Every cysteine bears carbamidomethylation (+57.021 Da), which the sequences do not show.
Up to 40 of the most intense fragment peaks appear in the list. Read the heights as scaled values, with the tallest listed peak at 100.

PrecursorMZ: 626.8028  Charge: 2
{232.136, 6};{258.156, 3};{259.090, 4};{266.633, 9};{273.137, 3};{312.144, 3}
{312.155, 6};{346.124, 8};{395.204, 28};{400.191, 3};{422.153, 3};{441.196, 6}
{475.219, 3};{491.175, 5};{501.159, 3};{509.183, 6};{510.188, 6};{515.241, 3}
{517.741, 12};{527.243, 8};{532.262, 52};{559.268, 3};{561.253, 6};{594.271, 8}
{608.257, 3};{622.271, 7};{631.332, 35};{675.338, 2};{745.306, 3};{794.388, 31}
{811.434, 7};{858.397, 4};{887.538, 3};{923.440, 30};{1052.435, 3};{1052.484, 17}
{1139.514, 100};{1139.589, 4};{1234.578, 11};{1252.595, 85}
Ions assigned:
232.14  y2 +GR
395.20  y3 +Y
532.26  y4 +H
631.33  y5 +V
794.39  y6 +Y
923.44  y7 +E
1052.48  y8 +E
1139.51  y9 +S
622.27  b5
858.40  b7 +VH
515.24  y4-17
517.74  y8-18^2+
561.25  y9-18^2+
312.16  b3-18
441.20  b4-18
1252.60  precursor
346.12  internal SEE
422.15  internal EEY
Possible identities:
#1 ISEEYVHYGR: 99%
Intensity explained: 81%
Bond coverage: 8 of 9
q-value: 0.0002
Source protein: TonB-dependent receptor (CCNA_00451, A0A0H3C3S0)
Precursor neutral mass: 1251.591 Da
Residues the ladder does not order: G9-R10

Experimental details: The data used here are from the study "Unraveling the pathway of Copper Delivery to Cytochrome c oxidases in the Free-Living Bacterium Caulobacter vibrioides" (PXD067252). The origin of the sample is Caulobacter vibrioides NA1000. Cleaved with trypsin. Spectra were acquired on timsTOF Pro.